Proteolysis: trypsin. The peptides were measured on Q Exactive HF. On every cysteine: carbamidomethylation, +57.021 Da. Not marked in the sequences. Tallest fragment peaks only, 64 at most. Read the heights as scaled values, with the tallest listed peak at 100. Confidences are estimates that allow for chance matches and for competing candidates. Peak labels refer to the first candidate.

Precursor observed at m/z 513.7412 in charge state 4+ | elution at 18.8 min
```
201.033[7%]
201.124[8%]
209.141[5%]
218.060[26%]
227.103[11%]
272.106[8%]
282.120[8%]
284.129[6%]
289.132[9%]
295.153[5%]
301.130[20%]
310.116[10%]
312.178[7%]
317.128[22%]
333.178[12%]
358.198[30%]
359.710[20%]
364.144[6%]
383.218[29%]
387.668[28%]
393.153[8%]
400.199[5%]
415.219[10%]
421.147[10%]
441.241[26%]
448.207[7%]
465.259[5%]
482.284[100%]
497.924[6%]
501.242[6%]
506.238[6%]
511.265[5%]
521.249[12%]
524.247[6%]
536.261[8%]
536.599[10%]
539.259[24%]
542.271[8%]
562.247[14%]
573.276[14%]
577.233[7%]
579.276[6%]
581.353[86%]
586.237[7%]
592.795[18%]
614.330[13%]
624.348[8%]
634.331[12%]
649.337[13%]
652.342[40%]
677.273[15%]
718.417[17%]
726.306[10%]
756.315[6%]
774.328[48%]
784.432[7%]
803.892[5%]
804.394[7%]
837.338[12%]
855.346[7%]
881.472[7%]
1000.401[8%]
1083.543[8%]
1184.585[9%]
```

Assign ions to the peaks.
312.18: y2; 383.22: y3; 482.28: y4; 581.35: y5; 718.42: y6; 359.71: y6²⁺; 881.47: y7; 441.24: y7²⁺; 1083.54: y9; 542.27: y9²⁺; 1184.59: y10; 592.80: y10²⁺; 649.34: y11²⁺; 497.92: y13³⁺; 803.89: y14²⁺; 536.26: y14³⁺; 579.28: y15³⁺; 218.06: b2; 317.13: b3; 586.24: b11²⁺; 295.15: y2-NH3; 465.26: y4-NH3; 577.23: b11-H2O²⁺; 289.13: a3; 301.13: int. YH; 310.12: int. N(+0.98)GH; 400.20: int. YHV; 536.60: y14³⁺ isotope; 804.39: y14²⁺ isotope

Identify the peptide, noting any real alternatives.
CGVEN(+0.98)GHLTSDYHVVAHR
Estimated probability: 95%
Other possibilities: n/a

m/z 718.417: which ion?
m/z: 718.417 | Ion: y6 | Description: the last 6 residues (HVVAHR), charge 1+

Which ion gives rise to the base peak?
The peak at m/z 482.284 is y4: the last 4 residues (VAHR), charge 1+.

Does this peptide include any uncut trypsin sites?
Zero missed sites.

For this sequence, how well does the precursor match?
Taking 513.7393 as the calculated m/z, the error equals +3.8 ppm.